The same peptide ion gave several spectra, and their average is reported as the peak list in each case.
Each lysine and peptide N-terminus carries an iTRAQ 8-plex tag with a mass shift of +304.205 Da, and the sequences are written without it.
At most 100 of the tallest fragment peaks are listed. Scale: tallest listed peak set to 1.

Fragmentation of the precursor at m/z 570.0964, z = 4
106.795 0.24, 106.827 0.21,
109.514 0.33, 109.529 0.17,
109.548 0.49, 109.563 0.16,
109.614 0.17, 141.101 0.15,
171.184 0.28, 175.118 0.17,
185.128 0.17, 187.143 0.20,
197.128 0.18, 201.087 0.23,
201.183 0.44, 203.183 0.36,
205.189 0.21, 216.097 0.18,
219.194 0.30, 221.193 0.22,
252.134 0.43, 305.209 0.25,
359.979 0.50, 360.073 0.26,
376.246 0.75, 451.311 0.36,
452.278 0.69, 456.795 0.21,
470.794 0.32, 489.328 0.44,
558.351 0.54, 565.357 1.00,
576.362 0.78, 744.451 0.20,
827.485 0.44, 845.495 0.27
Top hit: ALSPATLLAELNTIGGK
Probability: 90%
Next best: none
Modifications: only the fixed ones
Theoretical neutral mass: 2276.3565 Da
Bond coverage: 7 of 16
Order taken from the database: P4-A5, L7-I14
Assignments:
| m/z | ion |
|---|---|
| 565.357 | y3 |
| 576.362 | b3 |
| 376.246 | b1 |
| 558.351 | b3-H2O |
| 489.328 | b2 |
| 827.485 | b6-H2O |
| 451.311 | y1 |
| 845.495 | b6 |
| 305.209 | intact tag |
| 744.451 | b5 |

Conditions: The biological source of the sample is Arabidopsis thaliana. Fragmentation by HCD.